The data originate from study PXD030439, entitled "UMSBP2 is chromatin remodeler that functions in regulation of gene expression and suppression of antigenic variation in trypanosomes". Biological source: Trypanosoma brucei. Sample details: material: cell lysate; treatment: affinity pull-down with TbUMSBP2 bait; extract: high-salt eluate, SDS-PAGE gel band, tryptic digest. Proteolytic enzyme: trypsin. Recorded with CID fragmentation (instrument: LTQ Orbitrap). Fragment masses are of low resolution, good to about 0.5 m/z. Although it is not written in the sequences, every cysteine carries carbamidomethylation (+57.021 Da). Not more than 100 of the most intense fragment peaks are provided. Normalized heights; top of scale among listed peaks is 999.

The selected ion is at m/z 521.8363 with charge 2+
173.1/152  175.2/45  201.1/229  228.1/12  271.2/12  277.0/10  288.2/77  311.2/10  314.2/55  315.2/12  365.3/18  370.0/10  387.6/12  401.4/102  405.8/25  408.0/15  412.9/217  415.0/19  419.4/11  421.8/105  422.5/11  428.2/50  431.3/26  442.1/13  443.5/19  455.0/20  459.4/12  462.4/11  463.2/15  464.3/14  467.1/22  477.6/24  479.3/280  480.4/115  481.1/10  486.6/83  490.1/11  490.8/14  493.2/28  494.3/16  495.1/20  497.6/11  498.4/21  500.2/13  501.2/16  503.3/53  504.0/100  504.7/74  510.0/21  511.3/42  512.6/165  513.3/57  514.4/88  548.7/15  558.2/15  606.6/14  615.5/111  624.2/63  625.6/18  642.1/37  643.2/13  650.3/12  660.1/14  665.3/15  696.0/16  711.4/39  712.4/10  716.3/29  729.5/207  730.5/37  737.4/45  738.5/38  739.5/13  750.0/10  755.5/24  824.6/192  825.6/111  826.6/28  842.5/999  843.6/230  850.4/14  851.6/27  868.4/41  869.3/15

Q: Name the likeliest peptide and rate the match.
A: TVLNTLILR (prob. 99%)

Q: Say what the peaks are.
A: 175.2 = y1; 288.2 = y2; 401.4 = y3; 514.4 = y4; 615.5 = y5; 729.5 = y6; 842.5 = y7; 421.8 = y7^2; 201.1 = b2; 314.2 = b3; 428.2 = b4; 755.5 = b7; 711.4 = y6-H2O; 824.6 = y7-H2O; 412.9 = y7-H2O^2; 511.3 = b5-H2O; 737.4 = b7-H2O; 851.6 = b8-NH3; 173.1 = a2; 712.4 = y6-H2O isotope; 730.5 = y6 isotope; 843.6 = y7 isotope